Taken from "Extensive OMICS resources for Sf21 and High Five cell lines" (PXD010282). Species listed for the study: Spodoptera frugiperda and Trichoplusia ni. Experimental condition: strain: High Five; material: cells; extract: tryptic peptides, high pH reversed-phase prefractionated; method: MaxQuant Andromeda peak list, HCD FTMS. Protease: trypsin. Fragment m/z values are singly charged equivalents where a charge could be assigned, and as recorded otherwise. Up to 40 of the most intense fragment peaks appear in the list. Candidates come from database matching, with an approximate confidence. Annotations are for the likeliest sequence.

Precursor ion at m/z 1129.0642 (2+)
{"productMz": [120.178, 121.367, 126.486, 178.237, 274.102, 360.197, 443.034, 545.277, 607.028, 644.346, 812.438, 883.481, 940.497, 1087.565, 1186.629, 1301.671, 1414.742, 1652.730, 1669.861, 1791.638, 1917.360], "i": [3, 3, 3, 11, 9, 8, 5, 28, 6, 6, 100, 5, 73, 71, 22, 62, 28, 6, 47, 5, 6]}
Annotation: 360.197 = y4; 545.277 = y6 +GQ; 644.346 = y7 +V; 812.438 = y9 +PA; 883.481 = y10 +A; 940.497 = y11 +G; 1087.565 = y12 +F; 1186.629 = y13 +V; 1301.671 = y14 +D; 1414.742 = y15 +L; 1669.861 = y18 +PGT; 274.102 = b3 +SDA
First choice: SDALGSGPGTLDVFGAPAVGQGAGR
Match confidence: 99%
Other possibilities: n/a
Formula: C96H153N29O34
Explained intensity: 91%
Backbone bonds with an ion: 12 of 24
From protein: Spondin-2 isoform X1 (LOC113505812, A0A7E5WVX9)
Protein positions: 90-114
Measured neutral mass: 2256.114 Da
Residues the ladder does not order: S1-A3, L4-G7, P8-T10, P17-A18, G20-Q21, G22-R25